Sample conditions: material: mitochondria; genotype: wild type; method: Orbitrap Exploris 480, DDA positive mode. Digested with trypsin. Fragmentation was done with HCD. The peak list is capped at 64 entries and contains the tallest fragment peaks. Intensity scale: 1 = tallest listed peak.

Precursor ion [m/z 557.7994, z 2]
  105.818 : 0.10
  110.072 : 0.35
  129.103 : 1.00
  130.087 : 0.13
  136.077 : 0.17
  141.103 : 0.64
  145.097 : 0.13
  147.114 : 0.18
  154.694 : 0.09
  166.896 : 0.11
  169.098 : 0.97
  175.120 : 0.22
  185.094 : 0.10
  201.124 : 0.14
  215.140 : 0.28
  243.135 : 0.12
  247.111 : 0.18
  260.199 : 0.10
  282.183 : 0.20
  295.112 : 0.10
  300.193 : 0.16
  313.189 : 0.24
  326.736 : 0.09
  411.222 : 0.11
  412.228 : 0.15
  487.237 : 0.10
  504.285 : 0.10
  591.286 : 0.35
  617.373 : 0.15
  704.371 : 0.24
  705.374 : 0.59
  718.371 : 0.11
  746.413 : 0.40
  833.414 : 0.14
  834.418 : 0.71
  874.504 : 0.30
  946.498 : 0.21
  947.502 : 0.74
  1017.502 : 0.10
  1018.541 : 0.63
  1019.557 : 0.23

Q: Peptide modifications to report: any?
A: No.

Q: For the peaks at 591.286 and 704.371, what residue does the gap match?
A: Spacing 113.085 -> leucine or isoleucine (L/I), residue mass 113.084.

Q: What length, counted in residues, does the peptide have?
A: 10 amino acid residues.

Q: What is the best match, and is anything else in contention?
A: PALEISNQSR
Confidence: 99%

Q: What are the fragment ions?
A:
141.103  a2
169.098  b2
175.120  y1
282.183  b3
411.222  b4
591.286  y5
704.371  y6
833.414  y7
946.498  y8

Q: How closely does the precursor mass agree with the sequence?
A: Expected m/z 557.7962; deviation +5.7 ppm.

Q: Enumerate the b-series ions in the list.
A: b2, b3 and b4.

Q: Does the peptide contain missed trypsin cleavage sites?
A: There are none.